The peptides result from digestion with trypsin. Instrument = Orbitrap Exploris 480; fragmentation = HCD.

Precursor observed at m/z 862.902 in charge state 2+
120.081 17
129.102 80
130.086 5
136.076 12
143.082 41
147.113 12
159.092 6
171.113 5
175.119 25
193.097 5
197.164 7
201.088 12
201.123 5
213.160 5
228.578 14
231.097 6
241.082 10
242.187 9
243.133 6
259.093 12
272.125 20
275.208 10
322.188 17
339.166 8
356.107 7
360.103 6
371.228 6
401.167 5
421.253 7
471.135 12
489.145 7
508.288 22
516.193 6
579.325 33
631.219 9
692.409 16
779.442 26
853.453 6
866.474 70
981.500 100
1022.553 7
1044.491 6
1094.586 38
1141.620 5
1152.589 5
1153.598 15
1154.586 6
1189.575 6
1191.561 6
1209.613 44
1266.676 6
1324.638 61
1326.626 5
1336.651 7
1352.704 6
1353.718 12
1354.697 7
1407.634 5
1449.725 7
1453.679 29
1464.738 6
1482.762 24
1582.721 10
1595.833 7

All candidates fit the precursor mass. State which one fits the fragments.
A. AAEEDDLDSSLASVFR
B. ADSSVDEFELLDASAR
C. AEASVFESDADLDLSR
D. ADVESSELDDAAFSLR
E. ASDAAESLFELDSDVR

AAEEDDLDSSLASVFR, option A. Matched fragment ions of the b and y series: 19 for A, 1 for B, 4 for C, 1 for D and 1 for E.

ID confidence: very strong, 99%
What each peak is: 175.119 y1+; 322.188 y2+; 421.253 y3+; 508.288 y4+; 579.325 y5+; 692.409 y6+; 779.442 y7+; 866.474 y8+; 981.500 y9+; 1094.586 y10+; 1209.613 y11+; 1324.638 y12+; 1453.679 y13+; 1582.721 y14+; 143.082 b2+; 272.125 b3+; 401.167 b4+; 516.193 b5+; 631.219 b6+; 201.088 internal AE; 201.123 internal SL; 231.097 internal EE-CO; 241.082 internal EE-H2O; 259.093 internal EE; 360.103 internal EDD; 371.228 internal LASV; 489.145 internal EEDD; 120.081 imm F